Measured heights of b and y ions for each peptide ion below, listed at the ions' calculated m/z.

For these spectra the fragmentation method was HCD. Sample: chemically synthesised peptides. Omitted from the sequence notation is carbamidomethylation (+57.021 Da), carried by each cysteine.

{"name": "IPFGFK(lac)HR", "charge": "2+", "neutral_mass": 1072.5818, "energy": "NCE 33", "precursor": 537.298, "mz_values": [175.119, 211.144, 312.178, 330.185, 358.213, 358.696, 415.234, 432.230, 480.756, 512.294, 562.302, 659.362, 716.384, 762.419, 863.452, 899.477, 960.505], "intensity_values": [0.16, 0.10, 0.07, 0.02, 0.01, 0.08, 0.01, 0.22, 1.00, 0.10, 0.01, 0.10, 0.80, 0.01, 0.82, 0.01, 0.29], "label": ["y1", "b2", "y2", "y4^2", "b3", "y5^2", "b4", "y6^2", "y7^2", "y3", "b5", "y4", "y5", "b6", "y6", "b7", "y7"]}

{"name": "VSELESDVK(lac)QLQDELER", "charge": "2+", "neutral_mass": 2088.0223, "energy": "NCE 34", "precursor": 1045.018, "mz_values": [175.119, 316.150, 429.234, 558.277, 645.309, 902.458, 1531.760, 1660.802], "intensity_values": [0.27, 0.04, 1.00, 0.28, 0.06, 0.03, 0.65, 0.49], "label": ["y1", "b3", "b4", "b5", "b6", "y7", "y12", "y13"]}

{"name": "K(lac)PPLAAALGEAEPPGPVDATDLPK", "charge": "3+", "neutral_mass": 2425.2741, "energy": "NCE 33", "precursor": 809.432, "mz_values": [147.113, 244.166, 298.176, 325.697, 357.250, 361.216, 395.229, 417.758, 446.269, 472.277, 478.258, 506.769, 508.313, 510.790, 555.295, 573.324, 579.350, 603.822, 644.361, 650.387, 721.424, 759.388, 834.508, 858.457, 891.530, 955.509, 1012.531, 1020.572, 1091.609, 1109.584, 1206.636, 1220.652, 1335.679], "intensity_values": [0.08, 0.43, 0.04, 0.02, 0.11, 0.10, 0.04, 0.09, 0.13, 0.02, 0.06, 0.02, 0.07, 0.02, 0.20, 0.02, 0.09, 1.00, 0.06, 0.15, 0.45, 0.09, 0.21, 0.03, 0.11, 0.08, 0.14, 0.16, 0.08, 0.27, 0.44, 0.11, 0.02], "label": ["y1", "y2", "b2", "b6^2", "y3", "b7^2", "b3", "b8^2", "b9^2", "y4", "y9^2", "y10^2", "b4", "b10^2", "y11^2", "y5", "b5", "y12^2", "y6", "b6", "b7", "y7", "b8", "y8", "b9", "y9", "y10", "b10", "b11", "y11", "y12", "b12", "y13"]}

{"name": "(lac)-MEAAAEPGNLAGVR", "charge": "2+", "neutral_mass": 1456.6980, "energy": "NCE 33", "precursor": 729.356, "mz_values": [175.119, 274.187, 331.209, 392.227, 402.246, 515.330, 629.373, 686.394, 783.447, 912.490, 983.527, 1054.564, 1125.601, 1254.644], "intensity_values": [0.05, 0.01, 0.04, 0.03, 0.03, 0.01, 0.01, 0.02, 1.00, 0.26, 0.38, 0.28, 0.07, 0.08], "label": ["y1", "y2", "y3", "y8^2", "y4", "y5", "y6", "y7", "y8", "y9", "y10", "y11", "y12", "y13"]}

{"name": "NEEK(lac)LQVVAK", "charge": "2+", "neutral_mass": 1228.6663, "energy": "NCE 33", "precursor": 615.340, "mz_values": [147.113, 218.150, 244.093, 317.218, 373.135, 416.287, 429.276, 544.345, 573.251, 657.429, 857.545, 986.588, 1115.631], "intensity_values": [0.76, 0.80, 0.61, 0.55, 0.40, 0.49, 0.09, 0.65, 0.15, 1.00, 0.71, 0.68, 0.07], "label": ["y1", "y2", "b2", "y3", "b3", "y4", "y7^2", "y5", "b4", "y6", "y7", "y8", "y9"]}

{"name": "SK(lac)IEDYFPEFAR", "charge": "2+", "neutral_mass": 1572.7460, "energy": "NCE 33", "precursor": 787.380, "mz_values": [175.119, 246.156, 288.155, 393.224, 401.239, 522.267, 530.282, 619.320, 645.309, 766.388, 929.452, 1044.479, 1173.521, 1286.605], "intensity_values": [0.24, 0.04, 1.00, 0.10, 0.24, 0.02, 0.02, 0.54, 0.01, 0.34, 0.52, 0.42, 0.84, 0.84], "label": ["y1", "y2", "b2", "y3", "b3", "y4", "b4", "y5", "b5", "y6", "y7", "y8", "y9", "y10"]}

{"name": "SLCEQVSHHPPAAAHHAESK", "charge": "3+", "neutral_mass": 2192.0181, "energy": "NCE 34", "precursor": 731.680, "mz_values": [201.123, 234.145, 434.225, 558.283, 571.283, 738.858, 852.422, 916.943, 996.958, 1018.506, 1115.559], "intensity_values": [0.22, 0.33, 0.13, 0.41, 0.26, 0.20, 0.22, 0.17, 0.36, 0.50, 1.00], "label": ["b2", "y2", "y4", "y11^2", "y5", "y14^2", "y16^2", "y17^2", "y18^2", "y10", "y11"]}

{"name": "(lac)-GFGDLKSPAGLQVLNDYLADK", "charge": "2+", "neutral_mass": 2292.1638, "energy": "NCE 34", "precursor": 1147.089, "mz_values": [147.113, 262.140, 277.118, 333.177, 334.140, 446.261, 449.167, 558.290, 562.251, 609.324, 724.351, 777.378, 838.394, 951.478, 1050.547, 1115.573, 1178.605, 1348.711, 1419.748, 1516.801, 1603.833, 1731.928], "intensity_values": [0.14, 0.19, 0.58, 0.31, 0.24, 0.26, 1.00, 0.08, 0.17, 0.22, 0.07, 0.44, 0.25, 0.30, 0.20, 0.19, 0.10, 0.15, 0.07, 0.47, 0.24, 0.10], "label": ["y1", "y2", "b2", "y3", "b3", "y4", "b4", "b11^2", "b5", "y5", "y6", "b7", "y7", "y8", "y9", "b11", "y10", "y12", "y13", "y14", "y15", "y16"]}

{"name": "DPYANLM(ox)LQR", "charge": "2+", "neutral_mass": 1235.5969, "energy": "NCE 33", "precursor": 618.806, "mz_values": [175.119, 213.087, 303.178, 376.150, 416.262, 447.187, 561.230, 561.292, 563.297, 674.314, 676.381, 790.424, 861.461, 1024.524], "intensity_values": [0.43, 0.69, 0.15, 0.56, 0.22, 0.25, 0.05, 0.13, 0.31, 0.07, 0.29, 0.82, 1.00, 0.50], "label": ["y1", "b2", "y2", "b3", "y3", "b4", "b5", "y9^2", "y4", "b6", "y5", "y6", "y7", "y8"]}

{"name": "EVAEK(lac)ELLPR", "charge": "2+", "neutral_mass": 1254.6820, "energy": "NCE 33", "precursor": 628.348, "mz_values": [175.119, 229.118, 272.172, 300.155, 385.256, 414.253, 429.198, 478.774, 498.340, 514.293, 627.382, 629.314, 758.357, 827.499, 871.441, 956.541, 1027.578, 1126.647], "intensity_values": [0.25, 0.24, 0.83, 0.07, 0.40, 0.12, 0.02, 0.02, 0.36, 0.02, 0.67, 0.02, 0.02, 0.60, 0.02, 0.43, 1.00, 0.01], "label": ["y1", "b2", "y2", "b3", "y3", "y6^2", "b4", "y7^2", "y4", "y8^2", "y5", "b5", "b6", "y6", "b7", "y7", "y8", "y9"]}

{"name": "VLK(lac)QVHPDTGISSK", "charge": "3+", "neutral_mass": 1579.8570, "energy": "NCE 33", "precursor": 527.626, "mz_values": [147.113, 213.160, 234.145, 321.177, 402.709, 413.276, 434.261, 471.238, 491.282, 495.274, 520.772, 541.334, 584.801, 592.330, 640.403, 684.859, 707.357, 717.883, 804.410, 941.469, 1040.537, 1147.611, 1168.596], "intensity_values": [0.40, 0.16, 0.17, 0.24, 0.11, 0.06, 0.03, 0.13, 0.04, 0.04, 0.04, 0.08, 0.08, 0.23, 0.02, 1.00, 0.11, 0.26, 0.99, 0.29, 0.17, 0.03, 0.06], "label": ["y1", "b2", "y2", "y3", "y8^2", "b3", "y4", "y9^2", "y5", "b8^2", "y10^2", "b4", "y11^2", "y6", "b5", "y12^2", "y7", "b13^2", "y8", "y9", "y10", "b10", "y11"]}